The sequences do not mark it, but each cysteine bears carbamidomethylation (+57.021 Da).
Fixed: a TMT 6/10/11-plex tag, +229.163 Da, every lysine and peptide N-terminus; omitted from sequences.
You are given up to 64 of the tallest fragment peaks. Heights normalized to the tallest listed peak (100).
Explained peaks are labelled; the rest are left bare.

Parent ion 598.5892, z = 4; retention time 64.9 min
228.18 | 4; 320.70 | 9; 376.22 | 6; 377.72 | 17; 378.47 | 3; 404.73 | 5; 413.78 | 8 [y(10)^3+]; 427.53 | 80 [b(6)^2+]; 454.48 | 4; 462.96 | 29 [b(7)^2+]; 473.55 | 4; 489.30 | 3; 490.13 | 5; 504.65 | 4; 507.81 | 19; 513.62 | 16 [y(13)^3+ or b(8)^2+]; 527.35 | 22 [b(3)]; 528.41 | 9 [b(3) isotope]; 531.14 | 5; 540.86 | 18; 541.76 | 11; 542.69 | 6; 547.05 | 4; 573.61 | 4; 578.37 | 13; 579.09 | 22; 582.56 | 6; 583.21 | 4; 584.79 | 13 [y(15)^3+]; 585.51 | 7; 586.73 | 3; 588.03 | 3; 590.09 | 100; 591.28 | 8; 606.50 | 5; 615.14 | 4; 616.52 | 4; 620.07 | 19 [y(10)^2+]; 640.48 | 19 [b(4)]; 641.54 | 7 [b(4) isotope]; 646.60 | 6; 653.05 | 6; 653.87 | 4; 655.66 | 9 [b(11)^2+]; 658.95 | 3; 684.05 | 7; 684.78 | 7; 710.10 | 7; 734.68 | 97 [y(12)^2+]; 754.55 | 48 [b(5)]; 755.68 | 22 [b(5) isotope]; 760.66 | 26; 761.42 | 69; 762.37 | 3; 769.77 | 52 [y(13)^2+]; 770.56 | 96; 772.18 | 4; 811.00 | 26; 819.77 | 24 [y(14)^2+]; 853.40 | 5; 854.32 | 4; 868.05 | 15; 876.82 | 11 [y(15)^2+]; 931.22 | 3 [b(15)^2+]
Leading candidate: LALLNVATQGVHLWDLQDR
Conf.: firm
Modifications: only the fixed ones
Chemical formula: C105[13C]4H176N29[15N]O30
Matched intensity: 45%
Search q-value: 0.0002
Organism: Homo sapiens
Measured neutral mass: 2390.328 Da

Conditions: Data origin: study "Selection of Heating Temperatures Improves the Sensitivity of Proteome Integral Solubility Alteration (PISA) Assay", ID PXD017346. Sampled organism(s): Homo sapiens. Experimental condition: material: cell line lysate. Digestion enzyme: trypsin. Run on Orbitrap Fusion, fragmented with CID. Fragments were measured at unit resolution, so match them within 0.5 m/z.